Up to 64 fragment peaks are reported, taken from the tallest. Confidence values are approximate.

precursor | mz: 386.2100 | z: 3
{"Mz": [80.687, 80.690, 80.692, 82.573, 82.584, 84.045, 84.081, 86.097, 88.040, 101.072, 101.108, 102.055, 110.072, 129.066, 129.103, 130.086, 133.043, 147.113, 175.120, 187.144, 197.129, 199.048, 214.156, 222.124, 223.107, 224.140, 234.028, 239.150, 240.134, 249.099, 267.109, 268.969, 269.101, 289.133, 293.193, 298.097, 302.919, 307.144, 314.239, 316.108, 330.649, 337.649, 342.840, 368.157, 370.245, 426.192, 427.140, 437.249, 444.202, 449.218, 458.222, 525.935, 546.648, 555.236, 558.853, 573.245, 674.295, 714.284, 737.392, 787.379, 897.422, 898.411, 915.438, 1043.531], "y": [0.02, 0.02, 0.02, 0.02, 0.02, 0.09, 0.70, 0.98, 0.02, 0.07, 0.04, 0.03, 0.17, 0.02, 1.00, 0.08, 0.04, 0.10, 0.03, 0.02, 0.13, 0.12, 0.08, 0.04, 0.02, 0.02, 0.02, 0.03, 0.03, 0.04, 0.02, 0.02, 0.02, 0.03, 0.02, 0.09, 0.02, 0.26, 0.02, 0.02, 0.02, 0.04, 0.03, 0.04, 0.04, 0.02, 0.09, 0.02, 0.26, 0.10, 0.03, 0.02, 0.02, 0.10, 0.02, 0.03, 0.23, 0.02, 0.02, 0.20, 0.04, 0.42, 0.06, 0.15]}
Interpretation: IKQLTEHC[Carbamidomethyl]K - secure
Modifications: carbamidomethylation on C8 | Formula: C49H85N15O15S | Theoretical neutral mass: 1155.6070 Da | Precursor error: +1.0 ppm | Backbone bonds with an ion: 8 of 8 | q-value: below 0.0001 | Neutral mass: 1155.608 Da | Stretches of unproven order: none
Peak assignments:
ion	m/z
imm E-H2O	84.045
imm K-NH3	84.081
imm L/I	86.097
imm Q	101.072
imm K	101.108
imm E	102.055
imm H	110.072
y1-H2O+	129.103
y1-NH3+	130.086
imm C(cam)	133.043
y1+	147.113
internal EH-H2O	249.099
internal EH	267.109
y2-H2O+	289.133
internal HC[Carbamidomethyl]	298.097
y2+	307.144
y5++	337.649
internal TEH	368.157
b3+	370.245
y3-H2O+	426.192
internal EHC[Carbamidomethyl]	427.140
y3+	444.202
y7-H2O++	449.218
y7++	458.222
y4-H2O+	555.236
y4+	573.245
y5+	674.295
y6+	787.379
y7-H2O+	897.422
y7-NH3+	898.411
y7+	915.438
y8+	1043.531

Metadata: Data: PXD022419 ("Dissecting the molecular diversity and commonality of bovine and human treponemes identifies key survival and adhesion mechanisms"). Sample conditions: organism: Treponema phagedenis; material: cell pellet. Protein digestion was performed with trypsin. Note that the instrument was Q Exactive.